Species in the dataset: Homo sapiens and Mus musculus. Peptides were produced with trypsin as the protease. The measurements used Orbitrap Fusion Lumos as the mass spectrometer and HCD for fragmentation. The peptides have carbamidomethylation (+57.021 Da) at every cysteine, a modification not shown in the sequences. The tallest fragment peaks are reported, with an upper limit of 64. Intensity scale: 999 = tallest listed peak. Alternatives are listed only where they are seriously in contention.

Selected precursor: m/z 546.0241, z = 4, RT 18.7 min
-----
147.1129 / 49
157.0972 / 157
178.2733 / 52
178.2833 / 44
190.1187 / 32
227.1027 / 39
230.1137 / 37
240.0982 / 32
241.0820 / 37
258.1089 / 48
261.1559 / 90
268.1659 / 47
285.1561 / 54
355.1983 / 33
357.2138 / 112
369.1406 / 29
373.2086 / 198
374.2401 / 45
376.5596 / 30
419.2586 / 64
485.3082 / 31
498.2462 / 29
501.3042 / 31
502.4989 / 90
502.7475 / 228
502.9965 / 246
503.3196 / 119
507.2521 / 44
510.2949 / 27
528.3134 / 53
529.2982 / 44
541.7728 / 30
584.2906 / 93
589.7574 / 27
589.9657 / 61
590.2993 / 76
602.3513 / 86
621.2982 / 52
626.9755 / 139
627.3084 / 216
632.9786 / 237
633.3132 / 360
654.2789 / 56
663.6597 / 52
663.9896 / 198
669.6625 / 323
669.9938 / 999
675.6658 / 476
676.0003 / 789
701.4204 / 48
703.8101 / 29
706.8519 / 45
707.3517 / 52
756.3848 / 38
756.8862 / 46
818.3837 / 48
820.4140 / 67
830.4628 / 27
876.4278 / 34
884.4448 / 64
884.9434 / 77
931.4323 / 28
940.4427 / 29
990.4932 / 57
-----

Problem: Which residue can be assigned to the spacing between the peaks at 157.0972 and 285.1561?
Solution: The two peaks differ by 128.0589; this matches glutamine (Q), residue mass 128.0586.

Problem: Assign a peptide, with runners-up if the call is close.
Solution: {"GVQEQQVRHECEVTKPEK": "very high"}

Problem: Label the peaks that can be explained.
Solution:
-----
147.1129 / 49 y1
157.0972 / 157 b2
178.2733 / 52 ?
178.2833 / 44 ?
190.1187 / 32 ?
227.1027 / 39 ?
230.1137 / 37 ?
240.0982 / 32 ?
241.0820 / 37 ?
258.1089 / 48 ?
261.1559 / 90 ?
268.1659 / 47 ?
285.1561 / 54 b3
355.1983 / 33 y3-H2O
357.2138 / 112 ?
369.1406 / 29 ?
373.2086 / 198 y3
374.2401 / 45 ?
376.5596 / 30 ?
419.2586 / 64 ?
485.3082 / 31 ?
498.2462 / 29 ?
501.3042 / 31 y4
502.4989 / 90 ?
502.7475 / 228 ?
502.9965 / 246 ?
503.3196 / 119 ?
507.2521 / 44 ?
510.2949 / 27 ?
528.3134 / 53 ?
529.2982 / 44 ?
541.7728 / 30 precursor-NH3^4
584.2906 / 93 ?
589.7574 / 27 ?
589.9657 / 61 y14^3
590.2993 / 76 y14^3 isotope
602.3513 / 86 y5
621.2982 / 52 ?
626.9755 / 139 ?
627.3084 / 216 ?
632.9786 / 237 y15^3
633.3132 / 360 y15^3 isotope
654.2789 / 56 ?
663.6597 / 52 ?
663.9896 / 198 ?
669.6625 / 323 ?
669.9938 / 999 ?
675.6658 / 476 y16^3
676.0003 / 789 y16^3 isotope
701.4204 / 48 y6
703.8101 / 29 ?
706.8519 / 45 y11^2
707.3517 / 52 y11^2 isotope
756.3848 / 38 y12^2
756.8862 / 46 y12^2 isotope
818.3837 / 48 ?
820.4140 / 67 y13^2
830.4628 / 27 y7
876.4278 / 34 ?
884.4448 / 64 y14^2
884.9434 / 77 y14^2 isotope
931.4323 / 28 ?
940.4427 / 29 ?
990.4932 / 57 y8
-----